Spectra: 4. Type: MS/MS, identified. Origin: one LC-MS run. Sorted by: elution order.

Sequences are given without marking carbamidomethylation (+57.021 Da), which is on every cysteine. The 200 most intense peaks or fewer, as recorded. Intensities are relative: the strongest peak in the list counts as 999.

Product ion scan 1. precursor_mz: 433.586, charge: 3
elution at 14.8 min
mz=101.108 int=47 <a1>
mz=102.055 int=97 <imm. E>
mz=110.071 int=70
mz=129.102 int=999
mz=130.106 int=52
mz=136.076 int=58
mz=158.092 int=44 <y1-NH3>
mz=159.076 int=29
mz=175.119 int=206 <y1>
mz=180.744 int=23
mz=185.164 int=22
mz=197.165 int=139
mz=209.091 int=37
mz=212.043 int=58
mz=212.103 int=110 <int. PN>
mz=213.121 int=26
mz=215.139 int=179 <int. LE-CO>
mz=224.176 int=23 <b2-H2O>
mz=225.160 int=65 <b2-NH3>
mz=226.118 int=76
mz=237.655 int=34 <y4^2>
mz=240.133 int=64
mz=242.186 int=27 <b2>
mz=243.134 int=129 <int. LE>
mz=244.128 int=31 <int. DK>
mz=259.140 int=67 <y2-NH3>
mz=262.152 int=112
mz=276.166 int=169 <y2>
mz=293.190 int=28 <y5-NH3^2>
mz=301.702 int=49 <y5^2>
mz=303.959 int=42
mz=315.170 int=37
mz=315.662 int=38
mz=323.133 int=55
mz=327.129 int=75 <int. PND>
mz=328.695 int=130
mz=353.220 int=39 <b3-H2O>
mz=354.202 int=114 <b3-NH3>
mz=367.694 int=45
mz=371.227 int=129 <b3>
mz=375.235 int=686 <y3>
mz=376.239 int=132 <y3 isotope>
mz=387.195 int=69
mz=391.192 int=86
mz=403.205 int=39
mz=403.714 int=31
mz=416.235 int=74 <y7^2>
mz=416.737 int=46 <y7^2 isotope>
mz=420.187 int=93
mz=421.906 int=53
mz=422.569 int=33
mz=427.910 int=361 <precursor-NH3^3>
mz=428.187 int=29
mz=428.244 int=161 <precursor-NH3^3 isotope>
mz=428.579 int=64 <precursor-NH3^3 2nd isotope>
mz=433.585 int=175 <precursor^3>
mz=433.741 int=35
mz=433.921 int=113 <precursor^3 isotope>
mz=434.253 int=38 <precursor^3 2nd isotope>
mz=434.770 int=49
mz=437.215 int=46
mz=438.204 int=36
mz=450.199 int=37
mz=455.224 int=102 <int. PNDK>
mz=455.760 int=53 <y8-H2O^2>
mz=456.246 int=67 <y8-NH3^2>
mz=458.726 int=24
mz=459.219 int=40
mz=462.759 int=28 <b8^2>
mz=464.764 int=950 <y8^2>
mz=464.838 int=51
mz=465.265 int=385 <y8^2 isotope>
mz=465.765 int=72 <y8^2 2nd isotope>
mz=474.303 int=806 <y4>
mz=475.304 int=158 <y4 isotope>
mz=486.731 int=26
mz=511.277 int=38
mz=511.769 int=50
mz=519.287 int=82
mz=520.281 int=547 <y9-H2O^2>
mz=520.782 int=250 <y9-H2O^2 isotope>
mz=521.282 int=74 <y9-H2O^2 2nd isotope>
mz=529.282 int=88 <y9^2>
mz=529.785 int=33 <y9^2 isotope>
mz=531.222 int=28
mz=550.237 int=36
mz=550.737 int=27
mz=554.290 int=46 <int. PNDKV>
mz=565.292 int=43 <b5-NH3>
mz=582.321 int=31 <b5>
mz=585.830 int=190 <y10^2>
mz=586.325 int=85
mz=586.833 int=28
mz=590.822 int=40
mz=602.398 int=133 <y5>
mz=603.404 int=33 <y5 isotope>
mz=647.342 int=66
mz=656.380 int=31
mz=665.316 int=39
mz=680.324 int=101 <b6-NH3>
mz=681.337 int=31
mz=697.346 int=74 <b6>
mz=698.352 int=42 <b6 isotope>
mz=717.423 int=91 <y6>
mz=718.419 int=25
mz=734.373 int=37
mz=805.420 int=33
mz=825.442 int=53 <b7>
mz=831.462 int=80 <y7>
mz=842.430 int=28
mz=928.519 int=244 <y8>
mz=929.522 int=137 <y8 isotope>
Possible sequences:
1) KLEPNDKVVTR: 0.99
Modified residues: none | Monoisotopic mass: 1297.7354 Da | Share of listed intensity explained: 70% | Neutral mass: 1297.736 Da

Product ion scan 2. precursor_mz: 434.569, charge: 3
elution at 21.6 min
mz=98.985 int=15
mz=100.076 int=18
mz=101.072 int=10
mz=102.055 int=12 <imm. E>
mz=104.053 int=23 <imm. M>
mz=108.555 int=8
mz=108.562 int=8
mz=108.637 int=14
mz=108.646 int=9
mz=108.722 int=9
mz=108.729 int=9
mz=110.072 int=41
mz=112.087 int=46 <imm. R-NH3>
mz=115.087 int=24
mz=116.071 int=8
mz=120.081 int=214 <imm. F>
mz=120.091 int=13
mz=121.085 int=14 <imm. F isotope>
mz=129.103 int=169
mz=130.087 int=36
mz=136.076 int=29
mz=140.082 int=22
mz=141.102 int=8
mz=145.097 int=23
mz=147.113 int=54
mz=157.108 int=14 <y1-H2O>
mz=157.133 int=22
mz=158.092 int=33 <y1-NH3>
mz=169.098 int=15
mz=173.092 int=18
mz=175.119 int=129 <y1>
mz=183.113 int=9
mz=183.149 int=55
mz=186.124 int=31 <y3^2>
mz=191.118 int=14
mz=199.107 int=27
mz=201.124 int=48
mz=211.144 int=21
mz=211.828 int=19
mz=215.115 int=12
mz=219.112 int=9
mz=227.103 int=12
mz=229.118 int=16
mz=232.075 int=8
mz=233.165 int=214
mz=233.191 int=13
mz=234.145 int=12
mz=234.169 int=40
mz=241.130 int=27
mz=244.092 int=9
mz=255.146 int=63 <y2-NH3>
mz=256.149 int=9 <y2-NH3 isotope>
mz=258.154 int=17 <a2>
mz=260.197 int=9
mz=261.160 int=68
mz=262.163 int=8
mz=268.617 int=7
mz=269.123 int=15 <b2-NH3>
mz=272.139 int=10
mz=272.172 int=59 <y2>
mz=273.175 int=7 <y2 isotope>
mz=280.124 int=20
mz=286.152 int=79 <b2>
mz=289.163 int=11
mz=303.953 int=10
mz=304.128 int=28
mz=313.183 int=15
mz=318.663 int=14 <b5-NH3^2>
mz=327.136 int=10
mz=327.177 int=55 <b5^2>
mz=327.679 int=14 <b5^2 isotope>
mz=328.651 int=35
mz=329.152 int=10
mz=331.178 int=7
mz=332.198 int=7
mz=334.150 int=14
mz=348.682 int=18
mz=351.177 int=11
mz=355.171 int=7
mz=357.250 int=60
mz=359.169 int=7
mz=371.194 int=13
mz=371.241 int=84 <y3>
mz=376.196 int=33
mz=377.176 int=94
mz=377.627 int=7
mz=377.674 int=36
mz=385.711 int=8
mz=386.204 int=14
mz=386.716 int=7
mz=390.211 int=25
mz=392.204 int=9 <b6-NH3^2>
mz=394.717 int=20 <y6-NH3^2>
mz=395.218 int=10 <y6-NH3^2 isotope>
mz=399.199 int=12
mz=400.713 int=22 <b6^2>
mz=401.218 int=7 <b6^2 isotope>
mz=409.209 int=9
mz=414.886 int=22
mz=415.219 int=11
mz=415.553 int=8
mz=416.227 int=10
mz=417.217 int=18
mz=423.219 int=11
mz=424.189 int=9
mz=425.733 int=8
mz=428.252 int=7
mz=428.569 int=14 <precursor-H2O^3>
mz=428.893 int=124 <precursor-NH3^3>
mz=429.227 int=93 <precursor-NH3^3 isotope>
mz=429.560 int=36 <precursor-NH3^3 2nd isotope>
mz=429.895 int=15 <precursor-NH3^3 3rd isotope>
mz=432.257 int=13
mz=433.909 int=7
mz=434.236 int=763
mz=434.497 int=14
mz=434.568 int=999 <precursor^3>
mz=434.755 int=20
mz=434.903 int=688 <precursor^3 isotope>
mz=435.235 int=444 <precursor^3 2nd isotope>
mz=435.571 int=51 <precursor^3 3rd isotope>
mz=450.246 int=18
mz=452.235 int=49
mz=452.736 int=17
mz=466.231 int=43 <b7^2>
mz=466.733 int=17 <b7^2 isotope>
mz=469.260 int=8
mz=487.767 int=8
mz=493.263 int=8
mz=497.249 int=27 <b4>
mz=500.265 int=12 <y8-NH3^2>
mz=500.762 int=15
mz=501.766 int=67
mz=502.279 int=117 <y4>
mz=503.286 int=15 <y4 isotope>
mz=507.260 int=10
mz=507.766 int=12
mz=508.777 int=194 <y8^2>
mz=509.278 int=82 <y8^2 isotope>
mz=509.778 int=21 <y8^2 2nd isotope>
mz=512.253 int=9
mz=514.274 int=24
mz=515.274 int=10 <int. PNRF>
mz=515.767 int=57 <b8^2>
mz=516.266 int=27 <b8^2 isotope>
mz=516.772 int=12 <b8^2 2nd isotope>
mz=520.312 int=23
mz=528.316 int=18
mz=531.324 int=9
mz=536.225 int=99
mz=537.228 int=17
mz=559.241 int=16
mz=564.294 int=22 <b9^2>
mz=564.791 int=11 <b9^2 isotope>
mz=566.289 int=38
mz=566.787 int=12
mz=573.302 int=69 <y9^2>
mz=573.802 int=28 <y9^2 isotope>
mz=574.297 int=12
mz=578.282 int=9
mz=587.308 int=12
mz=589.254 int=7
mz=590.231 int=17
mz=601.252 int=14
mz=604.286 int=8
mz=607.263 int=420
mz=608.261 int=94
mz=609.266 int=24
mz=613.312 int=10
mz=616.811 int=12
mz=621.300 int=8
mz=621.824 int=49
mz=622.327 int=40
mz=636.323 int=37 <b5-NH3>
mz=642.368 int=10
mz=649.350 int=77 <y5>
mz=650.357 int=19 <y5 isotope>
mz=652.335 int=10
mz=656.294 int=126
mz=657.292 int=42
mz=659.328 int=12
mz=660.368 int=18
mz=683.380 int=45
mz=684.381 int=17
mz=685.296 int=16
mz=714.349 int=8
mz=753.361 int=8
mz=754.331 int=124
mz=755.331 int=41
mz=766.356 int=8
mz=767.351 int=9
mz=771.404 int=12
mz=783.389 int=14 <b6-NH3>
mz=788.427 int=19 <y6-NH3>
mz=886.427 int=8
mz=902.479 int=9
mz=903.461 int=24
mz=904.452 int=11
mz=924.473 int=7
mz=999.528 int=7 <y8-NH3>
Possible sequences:
1) REPNRFMVPR: 0.99
Modified residues: none | Monoisotopic mass: 1300.6823 Da | Share of listed intensity explained: 50% | Neutral mass: 1300.685 Da

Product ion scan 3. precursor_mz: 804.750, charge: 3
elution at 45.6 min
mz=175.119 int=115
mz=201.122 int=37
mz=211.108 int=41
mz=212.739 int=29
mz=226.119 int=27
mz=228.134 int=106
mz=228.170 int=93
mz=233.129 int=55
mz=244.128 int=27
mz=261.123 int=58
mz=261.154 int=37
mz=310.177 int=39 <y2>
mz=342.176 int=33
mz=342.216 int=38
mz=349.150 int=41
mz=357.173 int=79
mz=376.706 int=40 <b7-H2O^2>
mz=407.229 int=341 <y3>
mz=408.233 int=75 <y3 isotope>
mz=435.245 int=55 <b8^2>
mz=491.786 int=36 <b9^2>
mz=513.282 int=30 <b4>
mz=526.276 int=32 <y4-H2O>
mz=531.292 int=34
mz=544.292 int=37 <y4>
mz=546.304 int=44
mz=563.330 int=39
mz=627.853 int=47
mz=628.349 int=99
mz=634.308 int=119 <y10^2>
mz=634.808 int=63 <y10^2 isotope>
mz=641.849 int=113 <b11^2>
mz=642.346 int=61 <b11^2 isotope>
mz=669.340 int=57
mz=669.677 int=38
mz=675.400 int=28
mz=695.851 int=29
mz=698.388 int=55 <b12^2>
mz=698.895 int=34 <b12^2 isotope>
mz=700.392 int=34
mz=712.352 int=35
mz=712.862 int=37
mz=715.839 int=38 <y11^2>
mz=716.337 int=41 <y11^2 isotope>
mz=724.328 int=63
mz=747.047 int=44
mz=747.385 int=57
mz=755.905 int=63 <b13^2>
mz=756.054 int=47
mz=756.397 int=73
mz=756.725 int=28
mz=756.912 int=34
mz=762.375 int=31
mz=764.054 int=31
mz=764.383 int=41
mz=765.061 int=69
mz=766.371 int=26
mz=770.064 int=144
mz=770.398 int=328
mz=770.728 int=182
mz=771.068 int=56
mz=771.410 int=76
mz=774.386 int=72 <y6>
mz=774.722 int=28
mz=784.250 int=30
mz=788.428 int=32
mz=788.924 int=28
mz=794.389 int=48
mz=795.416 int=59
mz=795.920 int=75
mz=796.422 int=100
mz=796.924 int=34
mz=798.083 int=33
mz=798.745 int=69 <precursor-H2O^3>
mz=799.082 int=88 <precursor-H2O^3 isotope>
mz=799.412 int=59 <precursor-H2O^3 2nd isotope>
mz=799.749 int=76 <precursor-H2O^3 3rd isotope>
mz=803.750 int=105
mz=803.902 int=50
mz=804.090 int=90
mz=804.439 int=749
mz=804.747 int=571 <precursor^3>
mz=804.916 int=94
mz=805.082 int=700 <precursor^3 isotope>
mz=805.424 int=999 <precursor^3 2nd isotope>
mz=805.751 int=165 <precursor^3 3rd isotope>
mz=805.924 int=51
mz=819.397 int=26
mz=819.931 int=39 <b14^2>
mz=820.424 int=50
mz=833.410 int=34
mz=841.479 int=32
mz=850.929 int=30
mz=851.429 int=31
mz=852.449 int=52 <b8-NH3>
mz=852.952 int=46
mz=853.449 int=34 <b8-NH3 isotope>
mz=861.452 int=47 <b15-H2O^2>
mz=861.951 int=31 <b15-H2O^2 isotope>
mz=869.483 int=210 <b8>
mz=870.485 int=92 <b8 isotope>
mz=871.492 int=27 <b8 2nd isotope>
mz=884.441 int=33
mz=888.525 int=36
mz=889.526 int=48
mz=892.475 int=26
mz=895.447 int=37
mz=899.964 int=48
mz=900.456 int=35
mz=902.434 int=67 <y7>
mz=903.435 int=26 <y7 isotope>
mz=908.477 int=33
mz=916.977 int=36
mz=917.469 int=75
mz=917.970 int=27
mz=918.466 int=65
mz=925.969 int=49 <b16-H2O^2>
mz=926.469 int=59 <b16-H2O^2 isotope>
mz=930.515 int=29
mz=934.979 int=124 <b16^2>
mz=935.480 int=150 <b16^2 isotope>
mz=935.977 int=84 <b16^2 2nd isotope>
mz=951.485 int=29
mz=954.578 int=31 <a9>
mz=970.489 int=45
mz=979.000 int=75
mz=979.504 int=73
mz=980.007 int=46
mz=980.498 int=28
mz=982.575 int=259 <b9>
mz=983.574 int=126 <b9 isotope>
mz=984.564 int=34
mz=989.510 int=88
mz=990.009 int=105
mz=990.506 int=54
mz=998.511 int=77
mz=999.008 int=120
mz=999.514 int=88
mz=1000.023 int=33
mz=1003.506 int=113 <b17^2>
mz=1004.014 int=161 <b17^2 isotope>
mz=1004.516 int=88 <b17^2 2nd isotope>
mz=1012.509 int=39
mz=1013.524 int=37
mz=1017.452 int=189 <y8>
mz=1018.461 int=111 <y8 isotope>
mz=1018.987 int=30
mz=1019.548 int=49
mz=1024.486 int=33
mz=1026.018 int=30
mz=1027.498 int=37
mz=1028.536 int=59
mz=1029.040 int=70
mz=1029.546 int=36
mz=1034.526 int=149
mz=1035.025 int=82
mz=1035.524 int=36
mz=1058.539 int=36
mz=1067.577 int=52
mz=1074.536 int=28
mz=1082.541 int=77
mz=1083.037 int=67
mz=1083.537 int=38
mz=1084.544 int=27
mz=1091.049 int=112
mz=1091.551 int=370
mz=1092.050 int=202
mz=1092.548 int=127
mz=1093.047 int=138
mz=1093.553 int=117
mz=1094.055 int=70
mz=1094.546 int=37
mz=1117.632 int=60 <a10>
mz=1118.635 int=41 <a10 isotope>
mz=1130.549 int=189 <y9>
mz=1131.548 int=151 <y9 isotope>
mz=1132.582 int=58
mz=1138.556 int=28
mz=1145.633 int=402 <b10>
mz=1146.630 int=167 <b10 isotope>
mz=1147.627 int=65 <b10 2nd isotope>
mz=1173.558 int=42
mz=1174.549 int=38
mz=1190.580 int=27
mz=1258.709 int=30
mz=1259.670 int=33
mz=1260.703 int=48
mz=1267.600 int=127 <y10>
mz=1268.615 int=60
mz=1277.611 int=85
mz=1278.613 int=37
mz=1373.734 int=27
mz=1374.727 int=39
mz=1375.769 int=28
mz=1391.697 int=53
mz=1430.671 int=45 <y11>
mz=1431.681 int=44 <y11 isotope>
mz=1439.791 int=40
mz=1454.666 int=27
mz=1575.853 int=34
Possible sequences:
1) RVQEVSAVLYHLDQTEHPYK: 0.99
Modified residues: none | Monoisotopic mass: 2411.2234 Da | Share of listed intensity explained: 46% | Neutral mass: 2411.228 Da

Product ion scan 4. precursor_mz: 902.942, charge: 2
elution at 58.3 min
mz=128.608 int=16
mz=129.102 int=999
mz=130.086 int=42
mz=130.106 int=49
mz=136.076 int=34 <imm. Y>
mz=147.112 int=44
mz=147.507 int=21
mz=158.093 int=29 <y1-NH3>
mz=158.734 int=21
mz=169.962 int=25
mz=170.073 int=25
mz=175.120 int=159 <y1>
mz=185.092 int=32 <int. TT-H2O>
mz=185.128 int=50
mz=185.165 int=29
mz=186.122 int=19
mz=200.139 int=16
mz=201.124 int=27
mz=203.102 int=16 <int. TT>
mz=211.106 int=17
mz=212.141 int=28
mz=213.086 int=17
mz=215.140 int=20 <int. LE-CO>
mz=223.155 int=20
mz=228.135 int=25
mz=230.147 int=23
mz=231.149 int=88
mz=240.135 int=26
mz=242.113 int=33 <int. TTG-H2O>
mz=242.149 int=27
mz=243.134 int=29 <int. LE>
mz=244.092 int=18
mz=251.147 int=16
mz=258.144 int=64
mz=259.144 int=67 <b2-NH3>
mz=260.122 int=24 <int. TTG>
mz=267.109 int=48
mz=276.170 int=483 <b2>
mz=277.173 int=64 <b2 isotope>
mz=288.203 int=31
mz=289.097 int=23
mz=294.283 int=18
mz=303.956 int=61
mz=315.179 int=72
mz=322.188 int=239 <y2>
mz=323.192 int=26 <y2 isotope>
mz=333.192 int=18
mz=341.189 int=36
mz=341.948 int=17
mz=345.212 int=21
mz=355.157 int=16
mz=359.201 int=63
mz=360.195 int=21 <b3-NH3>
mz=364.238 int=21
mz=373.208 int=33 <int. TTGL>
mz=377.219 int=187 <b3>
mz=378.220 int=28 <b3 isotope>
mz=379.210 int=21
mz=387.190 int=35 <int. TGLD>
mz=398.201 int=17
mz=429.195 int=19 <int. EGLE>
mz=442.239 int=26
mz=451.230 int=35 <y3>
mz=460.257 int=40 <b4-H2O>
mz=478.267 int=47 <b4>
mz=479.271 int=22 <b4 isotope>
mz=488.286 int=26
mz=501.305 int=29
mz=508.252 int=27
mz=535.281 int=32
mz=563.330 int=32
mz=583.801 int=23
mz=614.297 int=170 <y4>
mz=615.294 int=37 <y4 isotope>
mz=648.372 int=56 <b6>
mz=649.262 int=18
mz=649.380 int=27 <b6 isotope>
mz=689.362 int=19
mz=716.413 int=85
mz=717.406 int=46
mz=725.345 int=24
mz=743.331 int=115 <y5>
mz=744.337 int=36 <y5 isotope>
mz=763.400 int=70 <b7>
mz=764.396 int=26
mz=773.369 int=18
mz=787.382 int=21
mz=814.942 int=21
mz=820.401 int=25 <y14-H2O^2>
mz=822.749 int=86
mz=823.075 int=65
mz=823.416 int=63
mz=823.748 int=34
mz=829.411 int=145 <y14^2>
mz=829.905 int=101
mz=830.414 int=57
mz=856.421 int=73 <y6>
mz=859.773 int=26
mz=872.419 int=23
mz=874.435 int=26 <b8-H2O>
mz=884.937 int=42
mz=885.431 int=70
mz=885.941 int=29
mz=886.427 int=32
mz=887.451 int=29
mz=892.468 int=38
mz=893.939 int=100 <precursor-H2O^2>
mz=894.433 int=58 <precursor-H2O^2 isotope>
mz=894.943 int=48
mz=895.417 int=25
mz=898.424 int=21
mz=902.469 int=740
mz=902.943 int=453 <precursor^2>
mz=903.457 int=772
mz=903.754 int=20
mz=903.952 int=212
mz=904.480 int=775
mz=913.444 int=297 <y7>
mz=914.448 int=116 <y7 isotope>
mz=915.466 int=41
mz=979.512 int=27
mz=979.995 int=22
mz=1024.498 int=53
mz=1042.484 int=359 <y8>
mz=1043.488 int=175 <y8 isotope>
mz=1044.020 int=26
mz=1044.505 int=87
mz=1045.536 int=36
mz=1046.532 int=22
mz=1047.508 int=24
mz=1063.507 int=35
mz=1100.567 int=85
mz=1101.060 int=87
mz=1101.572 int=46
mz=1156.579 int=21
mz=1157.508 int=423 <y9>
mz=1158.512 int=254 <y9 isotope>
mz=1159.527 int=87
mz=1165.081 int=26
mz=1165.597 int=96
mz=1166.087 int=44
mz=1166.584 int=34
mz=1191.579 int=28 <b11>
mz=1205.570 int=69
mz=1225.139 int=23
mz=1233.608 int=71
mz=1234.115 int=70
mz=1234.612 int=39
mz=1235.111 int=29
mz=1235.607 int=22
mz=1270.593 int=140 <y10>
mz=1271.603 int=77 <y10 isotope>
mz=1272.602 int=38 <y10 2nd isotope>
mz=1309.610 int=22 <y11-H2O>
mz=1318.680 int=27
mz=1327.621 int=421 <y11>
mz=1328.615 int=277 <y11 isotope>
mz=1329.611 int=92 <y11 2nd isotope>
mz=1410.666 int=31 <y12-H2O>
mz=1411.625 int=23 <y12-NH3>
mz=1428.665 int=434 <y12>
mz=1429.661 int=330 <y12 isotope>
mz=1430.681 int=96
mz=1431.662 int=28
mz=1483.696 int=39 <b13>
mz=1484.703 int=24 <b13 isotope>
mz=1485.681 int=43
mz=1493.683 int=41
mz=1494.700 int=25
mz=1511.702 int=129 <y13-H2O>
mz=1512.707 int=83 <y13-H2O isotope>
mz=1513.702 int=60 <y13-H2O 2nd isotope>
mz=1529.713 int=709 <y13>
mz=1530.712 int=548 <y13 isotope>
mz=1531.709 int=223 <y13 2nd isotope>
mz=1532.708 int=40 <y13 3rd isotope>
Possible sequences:
1) FKTTGLDEGLEYEFR: 0.99
Modified residues: none | Monoisotopic mass: 1803.8679 Da | Share of listed intensity explained: 53% | Neutral mass: 1803.869 Da

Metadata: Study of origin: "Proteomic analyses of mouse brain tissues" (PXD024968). Sample from Mus musculus. Tissue proteins run briefly into an SDS-PAGE gel, single band excised, trypsin digested; label-free shotgun LC-MS/MS on a Q Exactive HF; Mascot search against mouse SwissProt. Peptides were generated by digestion with trypsin. Instrument and fragmentation method: Q Exactive HF, HCD.